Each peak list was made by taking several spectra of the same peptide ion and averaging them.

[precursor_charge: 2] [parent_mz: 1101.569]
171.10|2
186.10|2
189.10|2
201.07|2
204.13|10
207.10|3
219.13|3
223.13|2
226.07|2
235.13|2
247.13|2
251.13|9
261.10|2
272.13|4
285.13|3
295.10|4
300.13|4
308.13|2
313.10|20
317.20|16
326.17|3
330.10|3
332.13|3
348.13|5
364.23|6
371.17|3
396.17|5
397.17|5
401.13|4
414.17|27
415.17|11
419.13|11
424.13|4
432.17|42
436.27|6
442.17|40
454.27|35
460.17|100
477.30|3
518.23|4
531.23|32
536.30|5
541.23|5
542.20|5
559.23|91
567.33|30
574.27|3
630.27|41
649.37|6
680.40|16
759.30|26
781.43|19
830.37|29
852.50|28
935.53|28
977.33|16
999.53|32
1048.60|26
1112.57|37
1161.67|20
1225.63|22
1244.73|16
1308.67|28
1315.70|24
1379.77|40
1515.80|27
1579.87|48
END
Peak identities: 204.13: y(2) +GK; 317.20: y(3) +L; 454.27: y(4) +H; 567.33: y(5) +L; 680.40: y(6) +I; 781.43: y(7) +T; 852.50: y(8) +A; 999.53: y(9) +M(ox); 1112.57: y(10) +L; 1225.63: y(11) +L; 226.07: b(2) +Q(pyro)N; 313.10: b(3) +S; 460.17: b(4) +F; 559.23: b(5) +V; 630.27: b(6) +A; 759.30: b(7) +E; 830.37: b(8) +A; 977.33: b(9) +M(ox); 186.10: y(2)-18; 300.13: y(3)-17; 436.27: y(4)-18; 295.10: b(3)-18; 442.17: b(4)-18; 541.23: b(5)-18; 285.13: a(3); 432.17: a(4); 531.23: a(5)
Ranking: {"Q(pyro)NSFVAEAM(ox)LLM(ox)ATILHLGK": 0.99}
Modified residues: cyclisation to pyroglutamate on Q1, oxidation on M9 and oxidation on M12 | Monoisotopic mass: 2201.1224 Da | Intensity explained: 64% | Protein's organism: Rattus norvegicus | Residues whose order the peaks leave open: Q1-N2, G19-K20

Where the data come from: Species: Rattus norvegicus. Fragmented by CID. MS2 resolution: low (0.5 m/z tolerance).